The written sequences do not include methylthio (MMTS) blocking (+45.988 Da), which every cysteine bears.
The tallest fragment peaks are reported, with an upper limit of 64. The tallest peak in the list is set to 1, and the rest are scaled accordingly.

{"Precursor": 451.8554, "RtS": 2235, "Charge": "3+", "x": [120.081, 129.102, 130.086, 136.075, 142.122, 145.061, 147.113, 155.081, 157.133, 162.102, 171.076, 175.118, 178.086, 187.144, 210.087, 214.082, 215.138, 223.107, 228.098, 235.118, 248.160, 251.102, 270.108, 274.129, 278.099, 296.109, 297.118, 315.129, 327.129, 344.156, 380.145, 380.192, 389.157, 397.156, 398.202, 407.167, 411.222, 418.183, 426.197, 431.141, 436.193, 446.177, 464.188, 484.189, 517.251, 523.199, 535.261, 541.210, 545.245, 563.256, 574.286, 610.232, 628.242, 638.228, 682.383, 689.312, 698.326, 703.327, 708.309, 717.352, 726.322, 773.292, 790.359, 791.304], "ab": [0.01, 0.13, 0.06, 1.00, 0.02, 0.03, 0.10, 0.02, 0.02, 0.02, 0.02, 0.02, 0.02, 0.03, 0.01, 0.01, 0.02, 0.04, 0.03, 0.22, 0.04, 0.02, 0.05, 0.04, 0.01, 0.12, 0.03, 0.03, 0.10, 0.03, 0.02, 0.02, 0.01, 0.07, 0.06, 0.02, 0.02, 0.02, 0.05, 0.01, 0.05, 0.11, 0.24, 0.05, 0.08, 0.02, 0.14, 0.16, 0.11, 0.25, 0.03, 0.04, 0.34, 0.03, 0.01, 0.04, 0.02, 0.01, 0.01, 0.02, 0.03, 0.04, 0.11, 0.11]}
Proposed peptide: HPGDGVYSGSTCK 0.99
Precursor error: -3.4 ppm
Share of listed intensity explained: 82%
Cleavages seen: 10 of 12
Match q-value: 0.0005
Explained peaks:
- y1, 147.113
- y2, 296.109
- y3, 397.156
- y4, 484.189
- y5, 541.210
- y6, 628.242
- y7, 791.304
- b2, 235.118
- b4, 407.167
- b5, 464.188
- b6, 563.256
- b7, 726.322
- y1-H2O, 129.102
- y1-NH3, 130.086
- y2-H2O, 278.099
- y5-H2O, 523.199
- y6-H2O, 610.232
- y7-H2O, 773.292
- b3-H2O, 274.129
- b4-H2O, 389.157
- b6-H2O, 545.245
- b7-H2O, 708.309
- a5, 436.193
- a6, 535.261
- a7, 698.326
- p-NH3+++, 446.177
- internal SG, 145.061
- internal PG, 155.081
- internal YS-CO, 223.107
- internal YS, 251.102
- internal PGD, 270.108
- internal PGDG, 327.129
- internal PGDGV, 426.197
- immonium Y, 136.075

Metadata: Sampled organism(s): Marchantia polymorpha. The proteins had been digested by trypsin. Note that the data were acquired on Orbitrap Exploris 480 with HCD fragmentation.